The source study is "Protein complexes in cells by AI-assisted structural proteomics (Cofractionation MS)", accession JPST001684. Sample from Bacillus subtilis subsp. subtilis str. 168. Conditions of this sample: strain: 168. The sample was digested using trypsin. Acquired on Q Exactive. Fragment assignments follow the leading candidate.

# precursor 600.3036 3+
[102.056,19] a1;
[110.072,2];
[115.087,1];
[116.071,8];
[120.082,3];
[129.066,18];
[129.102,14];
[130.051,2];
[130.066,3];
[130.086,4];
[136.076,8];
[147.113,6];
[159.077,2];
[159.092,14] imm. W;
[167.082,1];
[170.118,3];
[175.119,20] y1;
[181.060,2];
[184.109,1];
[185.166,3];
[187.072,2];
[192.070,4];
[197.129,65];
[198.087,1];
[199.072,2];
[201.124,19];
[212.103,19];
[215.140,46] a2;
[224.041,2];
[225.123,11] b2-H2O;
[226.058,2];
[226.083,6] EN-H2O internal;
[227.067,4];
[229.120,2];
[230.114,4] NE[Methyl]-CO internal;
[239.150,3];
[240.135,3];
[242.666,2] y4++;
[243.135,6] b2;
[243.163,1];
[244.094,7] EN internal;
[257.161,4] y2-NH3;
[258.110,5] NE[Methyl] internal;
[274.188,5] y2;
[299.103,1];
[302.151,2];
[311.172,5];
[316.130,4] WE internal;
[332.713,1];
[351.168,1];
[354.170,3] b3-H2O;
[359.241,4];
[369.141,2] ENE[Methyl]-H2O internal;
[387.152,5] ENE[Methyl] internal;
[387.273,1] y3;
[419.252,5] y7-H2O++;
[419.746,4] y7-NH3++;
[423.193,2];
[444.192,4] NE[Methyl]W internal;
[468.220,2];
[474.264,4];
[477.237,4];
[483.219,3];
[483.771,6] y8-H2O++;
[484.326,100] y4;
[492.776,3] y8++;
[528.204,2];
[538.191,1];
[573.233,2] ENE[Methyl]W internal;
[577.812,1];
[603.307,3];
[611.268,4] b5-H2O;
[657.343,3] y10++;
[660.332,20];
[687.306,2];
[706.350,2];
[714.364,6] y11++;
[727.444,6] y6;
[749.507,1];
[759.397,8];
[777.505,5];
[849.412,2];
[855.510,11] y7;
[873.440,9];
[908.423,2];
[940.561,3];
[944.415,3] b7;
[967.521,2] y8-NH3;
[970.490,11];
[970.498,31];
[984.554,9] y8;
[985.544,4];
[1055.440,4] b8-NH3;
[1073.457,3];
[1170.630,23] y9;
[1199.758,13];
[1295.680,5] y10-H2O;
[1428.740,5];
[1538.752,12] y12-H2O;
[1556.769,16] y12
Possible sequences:
1. EIENE[Methyl]WEQKDPLVR (prob. 0.90)
Molecular formula: C79H123N21O27; Monoisotopic mass: 1797.8897 Da; Backbone bonds with an ion: 11 of 13; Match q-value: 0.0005; Protein match: Pyruvate dehydrogenase E1 component subunit alpha (pdhA, P21881); Position in protein: 288-301; Measured neutral mass: 1797.889 Da; Order taken from the database: E1-I2, K9-D10